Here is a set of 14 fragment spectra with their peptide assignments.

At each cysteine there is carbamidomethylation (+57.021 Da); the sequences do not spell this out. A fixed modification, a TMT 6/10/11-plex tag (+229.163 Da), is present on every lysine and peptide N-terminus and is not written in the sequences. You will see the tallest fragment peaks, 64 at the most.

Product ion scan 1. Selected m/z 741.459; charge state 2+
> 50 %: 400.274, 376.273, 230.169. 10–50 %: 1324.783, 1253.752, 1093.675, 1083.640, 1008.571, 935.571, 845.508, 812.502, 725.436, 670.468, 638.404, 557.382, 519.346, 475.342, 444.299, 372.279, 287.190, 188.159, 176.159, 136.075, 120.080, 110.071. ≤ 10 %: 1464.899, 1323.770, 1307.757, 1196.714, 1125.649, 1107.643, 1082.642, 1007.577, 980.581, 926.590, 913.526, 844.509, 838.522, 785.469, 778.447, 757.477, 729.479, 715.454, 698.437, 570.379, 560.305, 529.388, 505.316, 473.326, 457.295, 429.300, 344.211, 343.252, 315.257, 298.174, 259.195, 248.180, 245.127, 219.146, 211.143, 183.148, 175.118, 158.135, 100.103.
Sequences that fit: {"GIFPISYVK": 0.99}
Calculated monoisotopic mass: 1480.9059 Da
Backbone bonds with an ion: 8 of 8
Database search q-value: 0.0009
Labelled peaks: imm(F) 120.080, imm(Y) 136.075, PI-CO internal 183.148, PI internal 211.143, cleaved tag 230.169, FP internal 245.127, a1 259.195, b1 287.190, PIS internal 298.174, a2 372.279, y1 376.273, b2 400.274, y2 475.342, a3 519.346, PISYV internal 560.305, y3 638.404, y4 725.436, a5 729.479, b5 757.477, y5 838.522, b6 844.509, y6 935.571, b7 1007.577, y7 1082.642

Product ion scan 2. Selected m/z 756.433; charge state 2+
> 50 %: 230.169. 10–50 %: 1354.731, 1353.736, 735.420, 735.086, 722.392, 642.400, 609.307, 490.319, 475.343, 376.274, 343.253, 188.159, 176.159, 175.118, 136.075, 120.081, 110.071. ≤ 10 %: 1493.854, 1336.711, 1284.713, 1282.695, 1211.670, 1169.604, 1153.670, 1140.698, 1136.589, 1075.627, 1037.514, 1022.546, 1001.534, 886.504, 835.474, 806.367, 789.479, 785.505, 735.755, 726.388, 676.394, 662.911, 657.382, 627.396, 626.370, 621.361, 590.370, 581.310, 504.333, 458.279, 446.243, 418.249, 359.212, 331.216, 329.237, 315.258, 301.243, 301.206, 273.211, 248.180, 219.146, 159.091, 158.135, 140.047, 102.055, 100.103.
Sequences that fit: {"LFMTAEDVK": 0.99}
Calculated monoisotopic mass: 1510.8471 Da
Backbone bonds with an ion: 6 of 8
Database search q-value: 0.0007
Labelled peaks: imm(E) 102.055, imm(F) 120.081, cleaved tag 230.169, a1 315.258, b1 343.253, y1 376.274, y2 475.343, b2 490.319, y3 590.370, b3 621.361, b7 1037.514, b8 1136.589, y8 1169.604

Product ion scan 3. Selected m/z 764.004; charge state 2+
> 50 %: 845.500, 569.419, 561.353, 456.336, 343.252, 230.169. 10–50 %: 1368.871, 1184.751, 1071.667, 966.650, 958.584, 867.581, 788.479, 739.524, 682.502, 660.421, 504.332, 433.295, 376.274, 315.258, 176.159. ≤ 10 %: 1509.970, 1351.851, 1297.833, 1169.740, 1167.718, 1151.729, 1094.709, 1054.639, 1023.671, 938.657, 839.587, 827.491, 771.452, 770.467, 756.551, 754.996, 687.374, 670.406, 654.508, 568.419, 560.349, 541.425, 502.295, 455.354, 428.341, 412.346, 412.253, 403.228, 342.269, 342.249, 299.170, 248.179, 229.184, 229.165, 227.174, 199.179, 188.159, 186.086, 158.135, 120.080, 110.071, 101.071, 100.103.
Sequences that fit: {"ILLLGQVGAGK": 0.99}
Calculated monoisotopic mass: 1525.9961 Da
Backbone bonds with an ion: 10 of 10
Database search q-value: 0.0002
Labelled peaks: imm(Q) 101.071, GQ internal 186.086, LL-CO internal 199.179, LL internal 227.174, cleaved tag 230.169, LGQ internal 299.170, a1 315.258, b1 343.252, y1 376.274, LLGQ internal 412.253, a2 428.341, y2 433.295, b2 456.336, y3 504.332, a3 541.425, y4 561.353, b3 569.419, a4 654.508, y5 660.421, b4 682.502, b5 739.524, p-H2O++ 754.996, y6-NH3 771.452, y6 788.479, a6 839.587, y7 845.500, b6 867.581, a7 938.657, y8 958.584, b7 966.650, b8 1023.671, y9-NH3 1054.639, y9 1071.667, b9 1094.709, b10 1151.729, y10-NH3 1167.718, y10 1184.751

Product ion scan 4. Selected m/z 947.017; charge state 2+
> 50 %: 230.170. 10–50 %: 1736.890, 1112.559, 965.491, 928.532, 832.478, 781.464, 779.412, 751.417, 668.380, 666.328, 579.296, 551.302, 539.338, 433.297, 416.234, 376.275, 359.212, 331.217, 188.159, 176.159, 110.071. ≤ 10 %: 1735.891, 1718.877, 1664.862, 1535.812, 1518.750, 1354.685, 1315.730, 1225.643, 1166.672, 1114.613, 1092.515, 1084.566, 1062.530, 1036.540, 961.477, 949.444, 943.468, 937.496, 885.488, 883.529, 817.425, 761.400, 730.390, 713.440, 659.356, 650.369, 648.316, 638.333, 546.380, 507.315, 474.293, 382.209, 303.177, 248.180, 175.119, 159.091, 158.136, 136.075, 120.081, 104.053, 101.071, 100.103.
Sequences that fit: {"EGYSLWFLEYK": 0.99}
Calculated monoisotopic mass: 1892.0126 Da
Backbone bonds with an ion: 10 of 10
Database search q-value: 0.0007
Labelled peaks: imm(F) 120.081, imm(Y) 136.075, imm(W) 159.091, cleaved tag 230.170, a1 331.217, b1 359.212, y1 376.275, b2 416.234, y2 539.338, a3 551.302, b3 579.296, a4 638.333, b4-H2O 648.316, y3-H2O 650.369, b4 666.328, y3 668.380, y9-H2O++ 730.390, a5 751.417, b5-H2O 761.400, b5 779.412, y4 781.464, y5 928.532, a6 937.496, b6 965.491, a7 1084.566, b7 1112.559, y6 1114.613, b8 1225.643, b9 1354.685

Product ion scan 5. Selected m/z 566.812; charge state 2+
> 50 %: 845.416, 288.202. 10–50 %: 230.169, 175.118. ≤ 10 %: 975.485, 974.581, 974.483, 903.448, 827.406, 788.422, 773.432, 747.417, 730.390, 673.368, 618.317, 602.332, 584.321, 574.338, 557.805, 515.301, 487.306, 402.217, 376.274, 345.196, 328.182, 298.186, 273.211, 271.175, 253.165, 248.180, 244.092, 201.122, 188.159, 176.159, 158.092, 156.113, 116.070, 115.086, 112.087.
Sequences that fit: {"DGLSAGDIR": 0.99}
Calculated monoisotopic mass: 1131.6087 Da
Backbone bonds with an ion: 8 of 8
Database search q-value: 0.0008
Labelled peaks: imm(R-NH3) 112.087, y1-NH3 158.092, y1 175.118, LS internal 201.122, cleaved tag 230.169, AGD internal 244.092, y2-NH3 271.175, y2 288.202, b1 345.196, b2 402.217, a3 487.306, b3 515.301, p-H2O++ 557.805, a4 574.338, b4-H2O 584.321, b4 602.332, y6 618.317, b5 673.368, b6 730.390, y8 788.422, b7-H2O 827.406, b7 845.416

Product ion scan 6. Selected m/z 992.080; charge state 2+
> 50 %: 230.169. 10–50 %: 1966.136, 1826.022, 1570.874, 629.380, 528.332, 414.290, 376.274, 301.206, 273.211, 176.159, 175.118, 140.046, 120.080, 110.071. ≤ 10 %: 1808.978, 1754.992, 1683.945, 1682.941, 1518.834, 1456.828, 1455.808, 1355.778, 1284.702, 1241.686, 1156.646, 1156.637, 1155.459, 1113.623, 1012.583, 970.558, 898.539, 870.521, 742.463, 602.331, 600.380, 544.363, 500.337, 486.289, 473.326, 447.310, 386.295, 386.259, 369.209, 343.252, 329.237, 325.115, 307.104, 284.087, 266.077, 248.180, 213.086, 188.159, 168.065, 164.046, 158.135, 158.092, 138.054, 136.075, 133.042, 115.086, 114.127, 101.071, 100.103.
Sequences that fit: {"ALNTLQTNAQVLAQIR": 0.99}
Calculated monoisotopic mass: 1982.1476 Da
Backbone bonds with an ion: 12 of 15
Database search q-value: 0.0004
Labelled peaks: imm(Q) 101.071, y1-NH3 158.092, y1 175.118, cleaved tag 230.169, a1 273.211, b1 301.206, a2 386.295, b2 414.290, a3 500.337, b3 528.332, y5 600.380, b4 629.380, b5 742.463, b6 870.521, y8 898.539, y9 1012.583, y10 1113.623, b9 1156.646, y11 1241.686, b10 1284.702, y13 1455.808, y15 1682.941

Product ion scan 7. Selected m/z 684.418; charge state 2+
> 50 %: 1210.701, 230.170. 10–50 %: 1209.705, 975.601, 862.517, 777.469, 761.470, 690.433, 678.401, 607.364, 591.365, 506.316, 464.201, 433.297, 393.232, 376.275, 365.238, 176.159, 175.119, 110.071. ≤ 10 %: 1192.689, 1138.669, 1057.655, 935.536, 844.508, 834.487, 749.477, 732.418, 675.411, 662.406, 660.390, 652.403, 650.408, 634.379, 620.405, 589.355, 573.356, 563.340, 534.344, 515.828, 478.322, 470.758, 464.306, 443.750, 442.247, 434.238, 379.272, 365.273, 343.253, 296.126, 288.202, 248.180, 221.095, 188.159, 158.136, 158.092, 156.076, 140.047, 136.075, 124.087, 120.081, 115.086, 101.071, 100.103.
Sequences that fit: {"YLTAVGTGK": 0.99}
Calculated monoisotopic mass: 1366.8226 Da
Backbone bonds with an ion: 8 of 8
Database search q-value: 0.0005
Labelled peaks: imm(Y) 136.075, cleaved tag 230.170, a1 365.238, y1 376.275, b1 393.232, y2 433.297, a2 478.322, b2 506.316, y3 534.344, y4-H2O 573.356, b3-H2O 589.355, y4 591.365, b3 607.364, a4 650.408, b4-H2O 660.390, p-H2O++ 675.411, b4 678.401, y5 690.433, a5 749.477, y6 761.470, b5 777.469, b6 834.487, y7-H2O 844.508, y7 862.517, b7 935.536, y8 975.601

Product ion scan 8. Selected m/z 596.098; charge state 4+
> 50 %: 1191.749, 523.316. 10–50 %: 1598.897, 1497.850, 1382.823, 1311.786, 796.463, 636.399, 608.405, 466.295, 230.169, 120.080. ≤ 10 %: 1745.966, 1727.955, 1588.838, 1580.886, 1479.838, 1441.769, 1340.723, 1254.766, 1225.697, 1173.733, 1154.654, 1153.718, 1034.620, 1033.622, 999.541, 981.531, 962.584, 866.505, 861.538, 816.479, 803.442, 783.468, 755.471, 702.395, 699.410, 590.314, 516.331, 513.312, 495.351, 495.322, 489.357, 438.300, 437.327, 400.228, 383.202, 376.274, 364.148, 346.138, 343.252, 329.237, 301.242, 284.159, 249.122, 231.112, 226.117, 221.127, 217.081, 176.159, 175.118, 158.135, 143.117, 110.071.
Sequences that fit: {"VHGIFTDAGTKPSVIPQR": 0.99}
Calculated monoisotopic mass: 2380.3633 Da
Backbone bonds with an ion: 15 of 17
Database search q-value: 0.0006
Labelled peaks: imm(H) 110.071, imm(F) 120.080, y1 175.118, TD internal 217.081, FT-CO internal 221.127, PQ internal 226.117, cleaved tag 230.169, FT-H2O internal 231.112, FT internal 249.122, PSV internal 284.159, a1 301.242, b1 329.237, FTD-H2O internal 346.138, FTD internal 364.148, y3-NH3 383.202, y3 400.228, a2 438.300, b2 466.295, a3 495.322, y4 513.312, GTK internal 516.331, b3 523.316, a4 608.405, b4 636.399, y6 699.410, a5 755.471, b5 783.468, y7 796.463, b6-H2O 866.505, b7-H2O 981.531, b7 999.541, y8 1153.718, y9 1254.766, y10 1311.786, y11 1382.823, y12-H2O 1479.838, y12 1497.850, y13-H2O 1580.886, y13 1598.897, y14-H2O 1727.955, y14 1745.966

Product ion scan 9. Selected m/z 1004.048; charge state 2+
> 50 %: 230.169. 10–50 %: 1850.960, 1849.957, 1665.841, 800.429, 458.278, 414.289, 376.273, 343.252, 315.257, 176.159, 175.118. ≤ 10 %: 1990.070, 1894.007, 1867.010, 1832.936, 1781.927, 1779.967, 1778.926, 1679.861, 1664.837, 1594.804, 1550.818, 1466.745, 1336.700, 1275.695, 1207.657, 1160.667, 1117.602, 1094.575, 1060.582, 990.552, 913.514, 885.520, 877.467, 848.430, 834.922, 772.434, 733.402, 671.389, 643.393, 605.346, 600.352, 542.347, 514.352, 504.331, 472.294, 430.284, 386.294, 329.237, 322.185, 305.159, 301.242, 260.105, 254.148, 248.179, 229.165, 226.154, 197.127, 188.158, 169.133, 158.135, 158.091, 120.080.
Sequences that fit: {"IAQEEIFGPVMQIFR": 0.99}
Calculated monoisotopic mass: 2006.0862 Da
Backbone bonds with an ion: 10 of 14
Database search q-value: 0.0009
Labelled peaks: imm(F) 120.080, y1-NH3 158.091, y1 175.118, cleaved tag 230.169, GPV internal 254.148, y2-NH3 305.159, a1 315.257, y2 322.185, b1 343.252, a2 386.294, b2 414.289, a3 514.352, b3 542.347, a4 643.393, b4 671.389, a5 772.434, b5 800.429, a6 885.520, b6 913.514, b7 1060.582, y9 1094.575, b8 1117.602, y10 1207.657, y11 1336.700, y14 1664.837

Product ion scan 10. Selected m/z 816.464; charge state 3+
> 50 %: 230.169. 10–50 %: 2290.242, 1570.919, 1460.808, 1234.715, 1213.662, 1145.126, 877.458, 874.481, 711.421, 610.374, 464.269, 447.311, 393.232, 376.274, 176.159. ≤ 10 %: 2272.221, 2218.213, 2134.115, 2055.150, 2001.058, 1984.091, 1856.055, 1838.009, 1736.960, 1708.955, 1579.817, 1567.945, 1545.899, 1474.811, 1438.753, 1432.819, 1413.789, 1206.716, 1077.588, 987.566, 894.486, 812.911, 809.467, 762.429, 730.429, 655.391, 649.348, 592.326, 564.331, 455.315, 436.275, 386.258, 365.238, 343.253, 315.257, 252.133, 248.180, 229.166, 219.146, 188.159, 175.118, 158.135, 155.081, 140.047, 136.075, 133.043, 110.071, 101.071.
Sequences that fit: {"YAQGLDKPELYTYAK": 0.99}
Calculated monoisotopic mass: 2446.3716 Da
Backbone bonds with an ion: 13 of 14
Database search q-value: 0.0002
Labelled peaks: imm(Q) 101.071, imm(Y) 136.075, cleaved tag 230.169, a1 365.238, y1 376.274, b1 393.232, a2 436.275, y2 447.311, KP internal 455.315, b2 464.269, a3 564.331, b3 592.326, y3 610.374, b4 649.348, y4 711.421, b5 762.429, y5 874.481, b6 877.458, y6 987.566, a7 1206.716, y8 1213.662, b7 1234.715, a9 1432.819, b9 1460.808, y9 1570.919, a11 1708.955, b11 1736.960, b12 1838.009, y12 1856.055, y13 1984.091, b13 2001.058, y14 2055.150

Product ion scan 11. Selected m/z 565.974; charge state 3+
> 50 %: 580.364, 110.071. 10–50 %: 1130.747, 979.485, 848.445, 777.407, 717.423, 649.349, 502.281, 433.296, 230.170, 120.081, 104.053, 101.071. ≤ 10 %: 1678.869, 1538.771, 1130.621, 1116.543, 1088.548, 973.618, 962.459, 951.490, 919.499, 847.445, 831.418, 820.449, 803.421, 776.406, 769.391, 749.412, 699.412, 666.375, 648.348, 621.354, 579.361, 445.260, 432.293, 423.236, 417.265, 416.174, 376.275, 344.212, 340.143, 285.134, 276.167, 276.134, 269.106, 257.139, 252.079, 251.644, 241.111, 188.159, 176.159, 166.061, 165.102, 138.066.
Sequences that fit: {"NTGFQAMHFGK": 0.99}
Calculated monoisotopic mass: 1694.8968 Da
Backbone bonds with an ion: 10 of 10
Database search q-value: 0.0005
Labelled peaks: imm(Q) 101.071, imm(M) 104.053, imm(H) 110.071, imm(F) 120.081, cleaved tag 230.170, MH-CO internal 241.111, HF-CO internal 257.139, MH internal 269.106, FQ internal 276.134, HF internal 285.134, AMH internal 340.143, b1 344.212, y1 376.275, MHF internal 416.174, a2 417.265, y2 433.296, b2 445.260, b3 502.281, y3 580.364, a4 621.354, b4 649.349, y4-H2O 699.412, y4 717.423, a5 749.412, b5 777.407, a6 820.449, b6-NH3 831.418, b6 848.445, y6 919.499, a7 951.490, b7-NH3 962.459, b7 979.485, a8 1088.548, b8 1116.543

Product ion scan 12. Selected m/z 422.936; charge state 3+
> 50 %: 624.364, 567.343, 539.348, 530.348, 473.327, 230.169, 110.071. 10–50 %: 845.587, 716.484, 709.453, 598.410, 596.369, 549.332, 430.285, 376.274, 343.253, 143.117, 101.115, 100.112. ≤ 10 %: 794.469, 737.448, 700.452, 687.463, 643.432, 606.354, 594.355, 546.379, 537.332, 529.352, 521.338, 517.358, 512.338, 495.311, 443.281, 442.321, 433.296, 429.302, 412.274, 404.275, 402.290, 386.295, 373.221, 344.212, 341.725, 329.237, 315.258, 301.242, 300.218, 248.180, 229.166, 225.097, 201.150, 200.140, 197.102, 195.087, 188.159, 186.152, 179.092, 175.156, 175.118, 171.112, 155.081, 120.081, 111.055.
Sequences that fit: {"ISHGLGPK": 0.99}
Calculated monoisotopic mass: 1265.7862 Da
Backbone bonds with an ion: 7 of 7
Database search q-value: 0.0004
Labelled peaks: imm(H) 110.071, GL-CO internal 143.117, GP internal 155.081, GL internal 171.112, HG internal 195.087, SH-CO internal 197.102, SH internal 225.097, cleaved tag 230.169, a1 315.258, b1 343.253, y1 376.274, a2 402.290, b2-H2O 412.274, b2 430.285, y2 473.327, y3-H2O 512.338, y3 530.348, a3 539.348, b3-H2O 549.332, b3 567.343, a4 596.369, b4-H2O 606.354, b4 624.364, y4 643.432, y5 700.452, a5 709.453, b5 737.448, b6 794.469

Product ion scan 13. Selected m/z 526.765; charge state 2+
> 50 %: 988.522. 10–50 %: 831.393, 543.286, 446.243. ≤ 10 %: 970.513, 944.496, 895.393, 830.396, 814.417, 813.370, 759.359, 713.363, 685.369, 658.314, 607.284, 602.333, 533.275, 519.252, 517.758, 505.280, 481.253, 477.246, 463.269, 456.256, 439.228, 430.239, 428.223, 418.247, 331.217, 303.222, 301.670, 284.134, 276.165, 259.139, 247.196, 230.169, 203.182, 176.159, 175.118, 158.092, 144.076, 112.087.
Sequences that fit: {"TDSPM(+15.99)TR": 0.99}
Calculated monoisotopic mass: 1051.5171 Da
Backbone bonds with an ion: 5 of 6
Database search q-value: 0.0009
Labelled peaks: imm(R-NH3) 112.087, y1-NH3 158.092, y1 175.118, cleaved tag 230.169, y2-NH3 259.139, y2 276.165, a1 303.222, b1 331.217, a2 418.247, b2 446.243, y4-CH4SO 456.256, a3 505.280, p-H2O++ 517.758, b3 533.275, y5-CH4SO 543.286, y5 607.284, y6-CH4SO 658.314, b5-CH4SO 713.363, b5-H2O 759.359

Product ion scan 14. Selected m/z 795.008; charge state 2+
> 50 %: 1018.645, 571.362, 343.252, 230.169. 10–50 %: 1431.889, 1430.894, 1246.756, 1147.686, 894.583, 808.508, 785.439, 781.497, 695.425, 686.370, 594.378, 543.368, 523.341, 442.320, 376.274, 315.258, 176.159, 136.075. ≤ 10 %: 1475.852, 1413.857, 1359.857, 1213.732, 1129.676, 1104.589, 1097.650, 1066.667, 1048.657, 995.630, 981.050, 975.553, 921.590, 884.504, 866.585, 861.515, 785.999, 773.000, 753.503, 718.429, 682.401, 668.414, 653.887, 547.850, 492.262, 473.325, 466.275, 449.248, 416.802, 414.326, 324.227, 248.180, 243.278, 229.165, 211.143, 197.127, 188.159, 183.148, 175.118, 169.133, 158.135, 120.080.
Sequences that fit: {"LVEPIITAFK": 0.99}
Calculated monoisotopic mass: 1588.0006 Da
Backbone bonds with an ion: 9 of 9
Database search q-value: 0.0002
Labelled peaks: imm(F) 120.080, PI-CO internal 183.148, PI internal 211.143, cleaved tag 230.169, a1 315.258, PII internal 324.227, b1 343.252, y1 376.274, a2 414.326, b2 442.320, y2 523.341, a3 543.368, b3 571.362, y3 594.378, b4 668.414, y4 695.425, a5 753.503, b5 781.497, p-H2O++ 785.999, y5 808.508, a6 866.585, b6 894.583, y6 921.590, b7 995.630, y7 1018.645, b8-H2O 1048.657, b8 1066.667, y8-H2O 1129.676, y8 1147.686, b9 1213.732, y9 1246.756

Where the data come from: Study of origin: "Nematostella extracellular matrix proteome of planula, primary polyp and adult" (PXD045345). Biological source: Nematostella vectensis. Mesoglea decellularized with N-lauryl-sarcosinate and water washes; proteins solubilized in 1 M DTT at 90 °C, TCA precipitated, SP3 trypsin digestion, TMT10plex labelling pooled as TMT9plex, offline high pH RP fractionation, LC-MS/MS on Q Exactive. Proteins were digested with trypsin. Which instrument? Q Exactive.